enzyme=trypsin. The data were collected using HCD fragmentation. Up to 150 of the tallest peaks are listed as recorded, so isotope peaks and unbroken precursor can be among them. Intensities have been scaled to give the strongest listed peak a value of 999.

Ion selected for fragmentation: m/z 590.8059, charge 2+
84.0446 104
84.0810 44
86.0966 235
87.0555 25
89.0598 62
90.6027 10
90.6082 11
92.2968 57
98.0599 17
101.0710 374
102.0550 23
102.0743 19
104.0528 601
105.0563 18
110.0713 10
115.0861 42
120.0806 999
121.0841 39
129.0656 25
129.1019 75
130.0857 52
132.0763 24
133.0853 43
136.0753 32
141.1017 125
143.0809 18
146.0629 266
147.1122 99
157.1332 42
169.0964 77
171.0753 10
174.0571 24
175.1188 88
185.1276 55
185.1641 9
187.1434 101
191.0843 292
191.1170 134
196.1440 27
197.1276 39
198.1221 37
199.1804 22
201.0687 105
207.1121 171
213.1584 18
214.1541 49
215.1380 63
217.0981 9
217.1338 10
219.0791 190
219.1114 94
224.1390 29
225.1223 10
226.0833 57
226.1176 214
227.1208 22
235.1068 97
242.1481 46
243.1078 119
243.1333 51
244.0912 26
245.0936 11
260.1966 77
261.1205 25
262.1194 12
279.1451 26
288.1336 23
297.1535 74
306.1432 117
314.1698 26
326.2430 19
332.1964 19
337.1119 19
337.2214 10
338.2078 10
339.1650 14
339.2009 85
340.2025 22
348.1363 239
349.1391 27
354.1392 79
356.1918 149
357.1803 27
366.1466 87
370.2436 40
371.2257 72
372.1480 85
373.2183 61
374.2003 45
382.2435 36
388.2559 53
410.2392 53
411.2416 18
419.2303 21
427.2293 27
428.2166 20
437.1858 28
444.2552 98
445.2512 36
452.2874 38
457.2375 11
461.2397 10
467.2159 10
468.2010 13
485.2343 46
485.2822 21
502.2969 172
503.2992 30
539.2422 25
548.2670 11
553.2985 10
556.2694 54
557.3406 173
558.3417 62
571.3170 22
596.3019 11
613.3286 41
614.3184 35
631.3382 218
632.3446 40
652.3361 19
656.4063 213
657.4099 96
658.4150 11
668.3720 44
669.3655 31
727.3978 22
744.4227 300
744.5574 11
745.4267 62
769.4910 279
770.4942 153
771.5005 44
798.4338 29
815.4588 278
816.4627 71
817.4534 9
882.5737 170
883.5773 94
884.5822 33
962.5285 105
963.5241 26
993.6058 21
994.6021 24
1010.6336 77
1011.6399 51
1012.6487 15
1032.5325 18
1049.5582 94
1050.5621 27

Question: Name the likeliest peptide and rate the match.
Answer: {"MSFALENQLK": "firm, 99%"}

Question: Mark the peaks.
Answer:
- Imm-E-H2O, 84.0446
- Imm-K-NH3, 84.0810
- Imm-L/I, 86.0966
- Imm-N, 87.0555
- Imm-Q, 101.0710
- Imm-E, 102.0550
- Imm-Q isotope, 102.0743
- Imm-M, 104.0528
- Imm-M isotope, 105.0563
- Imm-F, 120.0806
- Imm-F isotope, 121.0841
- y1-H2O, 129.1019
- y1-NH3, 130.0857
- y1, 147.1122
- internal AL-CO, 157.1332
- internal AL, 185.1276
- a2, 191.0843
- internal FA-CO, 191.1170
- b2-H2O, 201.0687
- internal SF-CO, 207.1121
- internal QL-CO, 214.1541
- internal LE-CO, 215.1380
- internal SF-H2O, 217.0981
- b2, 219.0791
- internal FA, 219.1114
- internal LE-H2O, 225.1223
- internal EN-H2O, 226.0833
- internal SF, 235.1068
- internal QL, 242.1481
- internal NQ, 243.1078
- internal LE, 243.1333
- internal EN, 244.0912
- internal EN isotope, 245.0936
- y2, 260.1966
- internal SFA-H2O, 288.1336
- internal SFA, 306.1432
- internal ALE, 314.1698
- internal FAL, 332.1964
- b3-H2O, 348.1363
- b3-H2O isotope, 349.1391
- internal ENQ-H2O, 354.1392
- internal NQL, 356.1918
- b3, 366.1466
- y3-H2O, 370.2436
- y3-NH3, 371.2257
- internal ENQ, 372.1480
- y3, 388.2559
- internal SFAL, 419.2303
- b4, 437.1858
- internal FALE, 461.2397
- internal LENQ, 485.2343
- y4, 502.2969
- y4 isotope, 503.2992
- y5-H2O, 613.3286
- y5-NH3, 614.3184
- y5, 631.3382
- y5 isotope, 632.3446
- y6-NH3, 727.3978
- y6, 744.4227
- y6 isotope, 745.4267
- y7-NH3, 798.4338
- y7, 815.4588
- y7 isotope, 816.4627
- y8, 962.5285
- y8 isotope, 963.5241
- y9-NH3, 1032.5325
- y9, 1049.5582
- y9 isotope, 1050.5621
Likely also present: APQILVLAPTR [z=2] - b2 169.0964, y1 175.1188, b3 297.1535, y3 373.2183, b4 410.2392, y4 444.2552, y5 557.3406, y6 656.4063, y7 769.4910, y8 882.5737, y9 1010.6336